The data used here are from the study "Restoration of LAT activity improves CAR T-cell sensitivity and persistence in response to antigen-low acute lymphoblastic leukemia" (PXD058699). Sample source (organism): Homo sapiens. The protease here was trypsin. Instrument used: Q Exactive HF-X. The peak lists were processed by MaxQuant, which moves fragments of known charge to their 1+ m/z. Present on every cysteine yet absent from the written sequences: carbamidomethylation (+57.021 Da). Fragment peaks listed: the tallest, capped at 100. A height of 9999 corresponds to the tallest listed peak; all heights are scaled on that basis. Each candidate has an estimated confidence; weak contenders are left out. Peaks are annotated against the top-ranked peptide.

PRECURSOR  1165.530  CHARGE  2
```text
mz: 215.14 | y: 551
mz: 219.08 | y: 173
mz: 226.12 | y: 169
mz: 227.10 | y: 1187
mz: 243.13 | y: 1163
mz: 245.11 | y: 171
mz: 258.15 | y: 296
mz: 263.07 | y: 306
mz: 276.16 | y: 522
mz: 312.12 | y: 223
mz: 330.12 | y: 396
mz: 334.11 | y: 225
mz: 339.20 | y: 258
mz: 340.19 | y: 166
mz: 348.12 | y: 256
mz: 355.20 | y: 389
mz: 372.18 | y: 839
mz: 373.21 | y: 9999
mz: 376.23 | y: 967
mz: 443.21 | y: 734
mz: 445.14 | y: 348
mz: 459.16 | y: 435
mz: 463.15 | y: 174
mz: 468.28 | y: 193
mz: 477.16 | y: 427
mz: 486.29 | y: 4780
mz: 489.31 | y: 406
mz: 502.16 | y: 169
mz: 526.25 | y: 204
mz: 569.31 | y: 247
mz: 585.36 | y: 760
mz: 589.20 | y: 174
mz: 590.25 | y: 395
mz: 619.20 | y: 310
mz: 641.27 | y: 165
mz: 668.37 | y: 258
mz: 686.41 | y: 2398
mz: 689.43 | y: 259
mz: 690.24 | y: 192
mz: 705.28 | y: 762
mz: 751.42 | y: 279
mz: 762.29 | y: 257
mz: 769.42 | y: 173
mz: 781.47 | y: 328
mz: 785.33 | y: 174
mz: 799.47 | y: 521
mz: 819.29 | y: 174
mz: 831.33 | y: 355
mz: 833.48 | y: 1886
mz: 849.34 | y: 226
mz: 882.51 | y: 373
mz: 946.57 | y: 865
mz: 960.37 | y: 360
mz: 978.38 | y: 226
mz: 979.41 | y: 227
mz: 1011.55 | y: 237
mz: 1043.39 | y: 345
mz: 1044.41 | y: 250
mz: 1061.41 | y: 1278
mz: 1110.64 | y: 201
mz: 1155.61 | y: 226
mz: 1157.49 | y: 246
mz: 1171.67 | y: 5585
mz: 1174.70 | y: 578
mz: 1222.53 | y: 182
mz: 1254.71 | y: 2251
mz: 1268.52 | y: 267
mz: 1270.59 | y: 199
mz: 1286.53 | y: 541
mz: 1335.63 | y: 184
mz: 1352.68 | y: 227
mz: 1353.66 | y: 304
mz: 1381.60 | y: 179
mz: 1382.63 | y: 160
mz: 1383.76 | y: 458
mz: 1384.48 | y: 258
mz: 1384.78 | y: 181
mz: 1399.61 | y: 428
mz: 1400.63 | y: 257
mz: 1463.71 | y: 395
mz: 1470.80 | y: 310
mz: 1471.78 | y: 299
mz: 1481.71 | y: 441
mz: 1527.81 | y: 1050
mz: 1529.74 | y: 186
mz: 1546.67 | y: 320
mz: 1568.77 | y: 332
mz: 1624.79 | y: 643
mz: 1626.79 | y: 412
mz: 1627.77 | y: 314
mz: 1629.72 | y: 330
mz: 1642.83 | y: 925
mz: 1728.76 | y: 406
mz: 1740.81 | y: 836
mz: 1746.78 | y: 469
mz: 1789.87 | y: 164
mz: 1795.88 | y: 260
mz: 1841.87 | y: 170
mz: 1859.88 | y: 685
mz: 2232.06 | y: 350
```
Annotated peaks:
276.16 → y2 +EK
373.21 → y3 +P
486.29 → y4 +L
585.36 → y5 +V
686.41 → y6 +T
833.48 → y7 +F
946.57 → y8 +L
1171.67 → y10 +PQ
1352.68 → y11 +T[Phospho]
1568.77 → y13 +SE
1740.81 → y15 +DG
243.13 → b2 +IE
372.18 → b3 +E
443.21 → b4 +A
590.25 → b5 +M[Oxidation]
705.28 → b6 +D
762.29 → b7 +G
849.34 → b8 +S
978.38 → b9 +E
258.15 → y2-18
355.20 → y3-18
468.28 → y4-18
1254.71 → y11-98
1383.76 → y12-98
1463.71 → y12-18
1470.80 → y13-98
1527.81 → y14-98
1642.83 → y15-98
1789.87 → y16-98
526.25 → b5-64
641.27 → b6-64
785.33 → b8-64
831.33 → b8-18
960.37 → b9-18
1061.41 → b10-98
1286.53 → b12-98
1399.61 → b13-98
1546.67 → b14-98
1746.78 → b16-98
1859.88 → b17-98
215.14 → a2
219.08 → AM[Oxidation] internal
226.12 → PQ internal
227.10 → PE internal
263.07 → M[Oxidation]D internal
334.11 → AM[Oxidation]D internal
339.20 → PQL internal
340.19 → LPE internal
348.12 → EAM[Oxidation] internal
463.15 → EAM[Oxidation]D internal
477.16 → EEAM[Oxidation] internal
Top hit: IEEAM[Oxidation]DGSET[Phospho]PQLFTVLPEK (prob. 99%)
Mods: oxidation on M5 and phosphorylation on T10; Molecular formula: C98H157N22O39PS; Theoretical neutral mass: 2329.0437 Da; Explained intensity: 77%; Bonds covered: 16 of 19; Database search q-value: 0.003; Protein's organism: Homo sapiens; Observed mass: 2329.045 Da; Order not shown by the fragments: I1-E2, P11-Q12, E19-K20